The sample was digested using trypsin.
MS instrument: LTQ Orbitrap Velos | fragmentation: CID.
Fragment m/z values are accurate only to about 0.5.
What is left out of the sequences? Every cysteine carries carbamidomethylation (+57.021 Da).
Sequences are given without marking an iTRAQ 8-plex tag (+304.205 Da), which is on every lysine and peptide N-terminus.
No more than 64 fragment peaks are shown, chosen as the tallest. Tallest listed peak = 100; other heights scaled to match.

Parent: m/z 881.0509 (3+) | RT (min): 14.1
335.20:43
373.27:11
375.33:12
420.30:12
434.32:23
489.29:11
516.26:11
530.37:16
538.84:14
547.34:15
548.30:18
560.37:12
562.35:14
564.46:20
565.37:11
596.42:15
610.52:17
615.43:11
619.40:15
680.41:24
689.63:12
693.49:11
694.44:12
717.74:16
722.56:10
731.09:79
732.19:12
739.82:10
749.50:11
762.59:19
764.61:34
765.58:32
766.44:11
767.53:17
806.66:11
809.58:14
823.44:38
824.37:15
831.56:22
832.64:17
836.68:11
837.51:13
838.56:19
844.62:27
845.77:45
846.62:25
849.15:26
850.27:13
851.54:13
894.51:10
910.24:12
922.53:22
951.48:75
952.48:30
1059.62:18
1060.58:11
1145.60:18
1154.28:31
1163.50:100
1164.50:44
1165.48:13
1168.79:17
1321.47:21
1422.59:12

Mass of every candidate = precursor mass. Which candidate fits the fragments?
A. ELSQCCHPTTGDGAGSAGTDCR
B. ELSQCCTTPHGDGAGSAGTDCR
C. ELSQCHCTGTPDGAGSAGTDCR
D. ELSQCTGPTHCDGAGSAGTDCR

The answer is ELSQCHCTGTPDGAGSAGTDCR, option C. Number of matched b and y ions: 15 for A, 13 for B, 20 for C and 13 for D.

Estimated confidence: very high
Assigned peaks: y12 1163.50, y10 951.48, b12(2+) 845.77, y12 isotope 1164.50, y2 335.20, y8 823.44, b20(2+) 1154.28, y10 isotope 952.48, b1 434.32, b5 922.53, y14 1321.47, b4 762.59, b6 1059.62, b7(2+) 610.52, b6(2+) or b2-NH3 530.37, y8 isotope 824.37, b2 547.34, y17-H2O(2+) 851.54, b14(2+) 910.24, b9(2+) 689.63, y15 1422.59, b6 isotope 1060.58, y9 or a5 894.51, b10(2+) 739.82